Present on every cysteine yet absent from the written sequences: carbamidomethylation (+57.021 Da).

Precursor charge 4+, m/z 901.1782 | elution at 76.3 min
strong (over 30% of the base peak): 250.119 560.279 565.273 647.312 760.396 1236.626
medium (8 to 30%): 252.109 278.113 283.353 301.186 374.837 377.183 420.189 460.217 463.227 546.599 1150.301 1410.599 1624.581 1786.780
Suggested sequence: NYVTVLDSTSHKPTAGPAGPPTPDCDYISPSGSGR
Certainty: tentative
Measured neutral mass: 3600.684 Da
Marked peaks: 250.119 is a2; 278.113 is b2; 377.183 is b3; 460.217 is b4-18; 463.227 is y5; 560.279 is y6; 647.312 is y7; 760.396 is y8; 1410.599 is y13

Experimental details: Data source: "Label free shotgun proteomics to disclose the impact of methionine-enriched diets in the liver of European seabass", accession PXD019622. The sample derives from Dicentrarchus labrax. Experimental condition: material: liver; time: 85 days of feeding. Proteins were subjected to digestion with trypsin. These spectra were measured on Q Exactive.